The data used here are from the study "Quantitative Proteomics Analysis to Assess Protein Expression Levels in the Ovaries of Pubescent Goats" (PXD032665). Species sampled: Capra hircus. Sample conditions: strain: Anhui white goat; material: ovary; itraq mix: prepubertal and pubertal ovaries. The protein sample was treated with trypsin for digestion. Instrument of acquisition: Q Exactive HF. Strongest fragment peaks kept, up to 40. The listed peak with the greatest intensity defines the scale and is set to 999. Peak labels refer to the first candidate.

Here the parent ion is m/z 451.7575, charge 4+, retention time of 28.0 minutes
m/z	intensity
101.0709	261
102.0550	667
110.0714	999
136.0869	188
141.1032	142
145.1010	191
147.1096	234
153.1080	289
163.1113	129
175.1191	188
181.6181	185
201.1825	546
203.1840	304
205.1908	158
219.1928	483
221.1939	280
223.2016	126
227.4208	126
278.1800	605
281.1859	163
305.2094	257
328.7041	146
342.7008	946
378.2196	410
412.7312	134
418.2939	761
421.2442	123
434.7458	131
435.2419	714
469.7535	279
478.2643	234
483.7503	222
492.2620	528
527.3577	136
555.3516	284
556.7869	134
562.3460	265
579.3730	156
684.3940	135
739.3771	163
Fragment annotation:
579.3730 y2 +QK[iTRAQ8plex]
418.2939 b1 +[iTRAQ8plex]-L
555.3516 b2 +H
278.1800 b2++
684.3940 b3 +E
342.7008 b3++
378.2196 b4++ +A
435.2419 b5++ +N
492.2620 b6++ +N
556.7869 b7++ +E
562.3460 y2-NH3
483.7503 b6-NH3++
527.3577 a2
101.0709 immonium Q
102.0550 immonium E
110.0714 immonium H
305.2094 tag ion
Sequence: [iTRAQ8plex]-LHEANNELQK[iTRAQ8plex] (very high)
Molecular formula: C64[13C]14H130N22[15N]2O24
Precursor error: -5.1 ppm
Bonds covered: 8 of 9
Precursor neutral mass: 1803.001 Da
Residues whose order the peaks leave open: Q9-K10